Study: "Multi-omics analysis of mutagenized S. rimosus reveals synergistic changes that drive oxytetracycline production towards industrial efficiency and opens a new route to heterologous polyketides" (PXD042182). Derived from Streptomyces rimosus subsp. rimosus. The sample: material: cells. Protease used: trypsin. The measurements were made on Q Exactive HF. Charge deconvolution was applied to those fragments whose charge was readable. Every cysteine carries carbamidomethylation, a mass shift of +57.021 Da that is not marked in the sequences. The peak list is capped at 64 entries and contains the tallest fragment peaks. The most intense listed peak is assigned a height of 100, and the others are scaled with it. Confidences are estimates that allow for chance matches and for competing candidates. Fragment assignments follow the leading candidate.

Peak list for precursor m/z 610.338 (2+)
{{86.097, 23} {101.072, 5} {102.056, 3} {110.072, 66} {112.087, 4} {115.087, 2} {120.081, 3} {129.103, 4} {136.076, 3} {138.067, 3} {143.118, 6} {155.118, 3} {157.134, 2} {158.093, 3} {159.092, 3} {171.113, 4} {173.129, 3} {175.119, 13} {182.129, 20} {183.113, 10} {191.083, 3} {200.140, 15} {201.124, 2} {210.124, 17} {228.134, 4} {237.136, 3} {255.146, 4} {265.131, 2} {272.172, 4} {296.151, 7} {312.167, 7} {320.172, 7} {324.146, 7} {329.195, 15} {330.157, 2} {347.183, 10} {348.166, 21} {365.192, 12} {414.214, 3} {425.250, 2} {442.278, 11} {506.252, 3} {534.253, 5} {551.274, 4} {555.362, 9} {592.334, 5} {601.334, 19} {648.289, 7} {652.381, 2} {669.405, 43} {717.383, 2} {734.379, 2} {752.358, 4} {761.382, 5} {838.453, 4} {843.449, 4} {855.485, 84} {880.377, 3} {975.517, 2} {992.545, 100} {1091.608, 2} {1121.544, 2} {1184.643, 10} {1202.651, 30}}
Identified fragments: 175.119 is y1 +R; 272.172 is y2 +P; 329.195 is y3 +G; 442.278 is y4 +I; 555.362 is y5 +I; 669.405 is y6 +N; 855.485 is y7 +W; 992.545 is y8 +H; 1091.608 is y9 +V; 228.134 is b2 +QV; 365.192 is b3 +H; 551.274 is b4 +W; 158.093 is y1-NH3; 255.146 is y2-NH3; 312.167 is y3-NH3; 425.250 is y4-NH3; 652.381 is y6-NH3; 838.453 is y7-NH3; 975.517 is y8-NH3; 210.124 is b2-H2O; 347.183 is b3-H2O; 348.166 is b3-NH3; 648.289 is b5-NH3; 101.072 is a1; 200.140 is a2; 601.334 is parent-H2O++; 143.118 is int IG-CO; 171.113 is int IG; 237.136 is int VH; 296.151 is int HW-CO; 324.146 is int HW; 414.214 is int WNI; 86.097 is Imm-L/I; 110.072 is Imm-H; 112.087 is Imm-R-NH3; 159.092 is Imm-W
Match: QVHWNIIGPR
Confidence: near certain, 99%
Formula: C56H86N18O13; Share of listed intensity explained: 79%; Bond coverage: 9 of 9; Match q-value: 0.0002; Source protein: DNA protection during starvation protein (dps, A0ABY3YXL0); Location: 36-45; Observed mass: 1218.661 Da; Order not shown by the fragments: none